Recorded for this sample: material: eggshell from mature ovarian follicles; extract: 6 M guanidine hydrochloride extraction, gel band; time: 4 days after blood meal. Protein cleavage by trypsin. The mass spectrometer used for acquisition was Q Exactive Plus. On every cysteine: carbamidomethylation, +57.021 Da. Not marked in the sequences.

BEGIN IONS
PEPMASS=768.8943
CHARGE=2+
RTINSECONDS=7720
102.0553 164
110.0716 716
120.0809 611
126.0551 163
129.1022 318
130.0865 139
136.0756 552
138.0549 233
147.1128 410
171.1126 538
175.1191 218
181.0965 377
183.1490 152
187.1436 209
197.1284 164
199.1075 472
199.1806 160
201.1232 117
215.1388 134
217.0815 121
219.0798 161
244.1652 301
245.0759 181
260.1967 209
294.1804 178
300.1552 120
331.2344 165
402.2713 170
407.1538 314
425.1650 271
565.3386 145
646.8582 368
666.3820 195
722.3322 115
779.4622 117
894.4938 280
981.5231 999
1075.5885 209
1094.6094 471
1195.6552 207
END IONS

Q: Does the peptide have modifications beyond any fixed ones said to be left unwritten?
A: Modifications to report: none.

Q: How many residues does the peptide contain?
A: Peptide length = 14 residues.

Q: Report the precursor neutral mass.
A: The value is 1535.774 Da, the product of (m/z − 1.00728) and 2.

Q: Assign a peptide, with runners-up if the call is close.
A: EDPTLSDLTYAAIK [99%]

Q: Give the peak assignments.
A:
y9+	981.5231
immonium Y	136.0756
int. PT-CO	171.1126
int. PT	199.1075
y10+	1094.6094
y1+	147.1128
int. PT-H2O	181.0965
y12++	646.8582
y1-H2O+	129.1022
y8+	894.4938
b4-H2O+	425.1650
int. TL-CO	187.1436
y2+	260.1967
y11+	1195.6552
y6+	666.3820
b2+	245.0759
y4+	402.2713
y3+	331.2344
int. TL-H2O	197.1284
a1+	102.0553
y5+	565.3386
y1-NH3+	130.0865
int. TL	215.1388
a2+	217.0815
y7+	779.4622
int. LS	201.1232

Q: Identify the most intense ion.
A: m/z 981.5231 corresponds to y9+, i.e. the last 9 residues (SDLTYAAIK), charge 1+.

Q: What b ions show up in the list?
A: b2.